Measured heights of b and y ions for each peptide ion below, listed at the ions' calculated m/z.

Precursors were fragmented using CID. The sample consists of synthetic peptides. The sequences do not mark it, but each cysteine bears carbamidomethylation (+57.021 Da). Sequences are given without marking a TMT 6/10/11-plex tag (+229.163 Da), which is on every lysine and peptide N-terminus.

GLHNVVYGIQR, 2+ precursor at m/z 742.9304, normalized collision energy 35
<peaks>
{287.19, 370} b1
{303.18, 70} y2
{375.73, 529} b5^2
{400.28, 689} b2
{416.26, 100} y3
{417.75, 20} y7^2
{425.26, 330} b6^2
{473.28, 280} y4
{474.77, 40} y8^2
{506.79, 150} b7^2
{535.30, 450} b8^2
{537.33, 440} b3
{543.30, 140} y9^2
{591.85, 50} b9^2
{599.84, 50} y10^2
{636.35, 599} y5
{651.38, 779} b4
{655.87, 240} b10^2
{735.41, 569} y6
{750.45, 440} b5
{834.48, 400} y7
{849.51, 719} b6
{948.53, 909} y8
{1012.58, 500} b7
{1069.60, 210} b8
{1085.59, 999} y9
{1182.68, 350} b9
{1198.67, 90} y10
{1310.74, 320} b10
</peaks>

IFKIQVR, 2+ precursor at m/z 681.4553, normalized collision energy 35
<peaks>
{274.19, 70} y2
{343.25, 480} b1
{402.25, 140} y3
{436.80, 50} y5^2
{480.84, 160} b4^2
{490.32, 160} b2
{510.33, 250} y6^2
{515.33, 270} y4
{544.87, 749} b5^2
{594.40, 999} b6^2
{847.58, 200} b3
{872.59, 240} y5
{960.66, 220} b4
{1019.66, 999} y6
{1088.72, 260} b5
{1187.79, 659} b6
</peaks>

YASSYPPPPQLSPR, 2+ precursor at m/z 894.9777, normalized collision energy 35
<peaks>
{393.23, 60} b1
{464.27, 60} b2
{551.30, 80} b3
{638.33, 210} b4
{697.40, 30} y6
{794.45, 50} y7
{801.40, 430} b5
{988.56, 999} y9
{995.50, 10} b7
{1151.62, 90} y10
{1238.65, 60} y11
{1325.68, 80} y12
{1396.72, 80} y13
{1430.75, 10} b11
</peaks>

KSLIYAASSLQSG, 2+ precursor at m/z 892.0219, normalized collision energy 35
<peaks>
{291.13, 10} y3
{491.25, 20} y5
{567.87, 220} b6^2
{578.28, 20} y6
{587.43, 80} b1
{603.39, 330} b7^2
{646.90, 210} b8^2
{649.32, 30} y7
{674.46, 80} b2
{690.42, 360} b9^2
{720.35, 70} y8
{746.96, 160} b10^2
{787.54, 140} b3
{810.99, 999} b11^2
{854.51, 809} b12^2
{883.42, 90} y9
{900.63, 140} b4
{1063.69, 130} b5
{1134.73, 160} b6
{1196.62, 20} y12
{1205.77, 180} b7
{1292.80, 90} b8
{1379.83, 40} b9
{1492.91, 70} b10
</peaks>